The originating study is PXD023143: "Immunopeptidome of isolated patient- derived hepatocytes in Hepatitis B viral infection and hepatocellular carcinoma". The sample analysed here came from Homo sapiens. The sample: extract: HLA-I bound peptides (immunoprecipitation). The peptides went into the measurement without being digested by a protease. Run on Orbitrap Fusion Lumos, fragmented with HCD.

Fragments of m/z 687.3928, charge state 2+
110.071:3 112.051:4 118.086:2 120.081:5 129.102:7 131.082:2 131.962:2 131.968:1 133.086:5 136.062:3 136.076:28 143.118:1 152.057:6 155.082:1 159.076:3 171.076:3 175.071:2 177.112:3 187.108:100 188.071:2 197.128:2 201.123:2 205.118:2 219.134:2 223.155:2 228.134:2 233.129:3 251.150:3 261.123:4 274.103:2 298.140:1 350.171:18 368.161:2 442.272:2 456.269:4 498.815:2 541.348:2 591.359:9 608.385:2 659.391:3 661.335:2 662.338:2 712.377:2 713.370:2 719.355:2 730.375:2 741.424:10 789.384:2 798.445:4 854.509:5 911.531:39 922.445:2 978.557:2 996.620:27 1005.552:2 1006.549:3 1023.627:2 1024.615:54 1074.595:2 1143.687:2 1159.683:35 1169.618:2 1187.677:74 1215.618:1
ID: LSRAIAELGIYPA [99%]
Mods: none
Formula: C63H104N16O18
Precursor mass error: -0.3 ppm
Share of listed intensity explained: 76%
Backbone bonds with an ion: 7 of 12
Protein's organism: Homo sapiens
Observed mass: 1372.771 Da
Stretches of unproven order: L1-S2, R3-I5, A6-E7, P12-A13
Marked peaks: {"136.076": "imm(Y)", "187.108": "y(2)", "201.123": "b(2)", "233.129": "internal YP-CO", "261.123": "internal YP", "350.171": "y(3)", "456.269": "b(9)^2+", "541.348": "b(5)", "741.424": "b(7)", "854.509": "b(8)", "911.531": "b(9)", "996.620": "a(10)", "1024.615": "b(10)", "1159.683": "a(11)", "1187.677": "b(11)"}